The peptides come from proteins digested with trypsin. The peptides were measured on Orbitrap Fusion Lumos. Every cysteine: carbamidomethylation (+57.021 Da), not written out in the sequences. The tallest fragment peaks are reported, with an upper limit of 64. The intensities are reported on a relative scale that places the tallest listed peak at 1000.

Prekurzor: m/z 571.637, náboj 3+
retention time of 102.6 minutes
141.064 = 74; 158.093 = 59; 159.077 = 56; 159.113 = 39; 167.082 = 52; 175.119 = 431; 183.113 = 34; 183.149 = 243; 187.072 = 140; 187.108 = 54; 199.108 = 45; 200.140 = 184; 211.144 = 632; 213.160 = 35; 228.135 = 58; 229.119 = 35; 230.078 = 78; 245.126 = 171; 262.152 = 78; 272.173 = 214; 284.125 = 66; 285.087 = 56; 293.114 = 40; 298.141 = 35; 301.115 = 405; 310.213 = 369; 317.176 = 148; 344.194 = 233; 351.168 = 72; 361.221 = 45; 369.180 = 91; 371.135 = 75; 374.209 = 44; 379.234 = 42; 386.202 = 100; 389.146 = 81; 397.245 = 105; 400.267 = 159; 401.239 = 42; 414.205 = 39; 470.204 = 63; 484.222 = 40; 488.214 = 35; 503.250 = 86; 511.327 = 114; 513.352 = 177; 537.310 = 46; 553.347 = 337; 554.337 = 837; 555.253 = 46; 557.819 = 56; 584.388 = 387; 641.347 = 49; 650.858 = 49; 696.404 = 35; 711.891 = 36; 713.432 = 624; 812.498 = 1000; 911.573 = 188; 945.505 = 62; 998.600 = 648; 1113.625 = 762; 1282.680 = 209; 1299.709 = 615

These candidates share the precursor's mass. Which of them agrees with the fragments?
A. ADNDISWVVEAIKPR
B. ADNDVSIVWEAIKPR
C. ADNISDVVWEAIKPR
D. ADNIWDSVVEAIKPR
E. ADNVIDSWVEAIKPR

(D)
b and y ions matched in the spectrum: 10 for A, 8 for B, 10 for C, 13 for D and 9 for E.

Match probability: 99%
Fragment ions: 158.093 = y1-17; 159.077 = a2; 159.113 = int SV-28; 175.119 = y1; 187.072 = b2; 187.108 = int SV; 200.140 = int NI-28; 228.135 = int NI; 229.119 = int VE; 230.078 = int DN; 272.173 = y2; 301.115 = b3; 371.135 = int WDS-18; 389.146 = int WDS; 400.267 = y3; 488.214 = int WDSV; 513.352 = y4; 584.388 = y5; 641.347 = y11-18^2; 696.404 = y6-17; 713.432 = y6; 812.498 = y7; 911.573 = y8; 998.600 = y9; 1113.625 = y10; 1282.680 = y11-17; 1299.709 = y11